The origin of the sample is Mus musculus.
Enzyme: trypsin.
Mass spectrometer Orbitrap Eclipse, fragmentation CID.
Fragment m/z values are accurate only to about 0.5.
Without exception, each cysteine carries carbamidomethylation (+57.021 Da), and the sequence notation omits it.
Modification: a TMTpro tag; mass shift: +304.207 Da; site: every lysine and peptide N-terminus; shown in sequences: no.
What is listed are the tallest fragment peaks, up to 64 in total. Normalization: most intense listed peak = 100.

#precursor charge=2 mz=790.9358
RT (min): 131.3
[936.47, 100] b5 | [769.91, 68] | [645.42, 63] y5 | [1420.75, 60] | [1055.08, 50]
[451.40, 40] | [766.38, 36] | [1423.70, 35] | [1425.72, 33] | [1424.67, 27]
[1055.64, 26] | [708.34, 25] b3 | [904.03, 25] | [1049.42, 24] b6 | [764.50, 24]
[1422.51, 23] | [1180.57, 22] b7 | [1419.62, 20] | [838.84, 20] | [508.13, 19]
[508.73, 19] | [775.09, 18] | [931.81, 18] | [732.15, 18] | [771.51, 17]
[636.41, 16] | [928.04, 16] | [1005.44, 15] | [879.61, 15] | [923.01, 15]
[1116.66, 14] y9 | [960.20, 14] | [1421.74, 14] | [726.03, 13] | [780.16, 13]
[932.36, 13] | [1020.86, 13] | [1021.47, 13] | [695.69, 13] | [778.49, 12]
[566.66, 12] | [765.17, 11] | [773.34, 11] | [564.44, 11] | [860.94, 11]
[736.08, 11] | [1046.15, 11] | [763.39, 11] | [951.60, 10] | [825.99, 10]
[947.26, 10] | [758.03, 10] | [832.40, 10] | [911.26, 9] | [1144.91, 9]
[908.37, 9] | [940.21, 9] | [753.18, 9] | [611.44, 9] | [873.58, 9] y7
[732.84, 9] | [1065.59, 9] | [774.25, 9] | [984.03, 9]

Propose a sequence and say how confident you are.
CGWLDLMILR
Estimated probability: 0.95